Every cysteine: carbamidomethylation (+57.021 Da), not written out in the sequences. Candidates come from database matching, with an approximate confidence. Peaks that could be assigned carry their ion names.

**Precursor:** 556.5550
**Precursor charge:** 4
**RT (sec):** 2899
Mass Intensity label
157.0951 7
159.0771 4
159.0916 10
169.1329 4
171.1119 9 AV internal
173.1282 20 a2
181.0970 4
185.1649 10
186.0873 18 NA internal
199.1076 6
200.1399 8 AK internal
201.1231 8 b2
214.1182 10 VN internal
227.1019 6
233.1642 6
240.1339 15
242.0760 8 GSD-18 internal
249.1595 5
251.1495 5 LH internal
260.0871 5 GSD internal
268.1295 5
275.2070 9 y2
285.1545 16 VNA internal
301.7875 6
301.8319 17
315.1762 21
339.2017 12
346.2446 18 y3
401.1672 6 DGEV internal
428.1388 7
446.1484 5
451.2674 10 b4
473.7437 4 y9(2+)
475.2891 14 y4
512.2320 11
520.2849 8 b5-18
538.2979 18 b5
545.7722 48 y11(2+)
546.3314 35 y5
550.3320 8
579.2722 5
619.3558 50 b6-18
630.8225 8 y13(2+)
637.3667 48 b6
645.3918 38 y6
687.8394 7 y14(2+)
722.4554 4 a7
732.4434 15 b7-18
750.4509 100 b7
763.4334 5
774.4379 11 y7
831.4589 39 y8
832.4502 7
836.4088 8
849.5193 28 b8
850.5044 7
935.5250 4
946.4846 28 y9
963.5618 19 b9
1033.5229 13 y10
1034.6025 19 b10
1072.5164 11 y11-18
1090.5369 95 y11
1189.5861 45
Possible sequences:
* SILHSVLVNAVGSDGEVAEAKK: 99%
Modifications: none | Chemical formula: C96H163N27O33 | Mass error: +0.1 ppm | Bonds covered: 18 of 21 | Source protein: Coatomer subunit alpha (SMACR_03535, A0A8S8ZZB5) | Position in protein: 1029-1050 | Protein's organism: Sordaria macrospora | Observed mass: 2222.191 Da

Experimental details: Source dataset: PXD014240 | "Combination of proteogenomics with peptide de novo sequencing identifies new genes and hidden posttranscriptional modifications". The sample under study is from Sordaria macrospora. Sample details: strain: R19027 (wild type); genotype: wild type; genome: PRJNA391581; material: mycelium; time: 7 days; medium: BMM liquid medium; method: trypsin digestion, pH 8. The enzyme used for digestion was trypsin.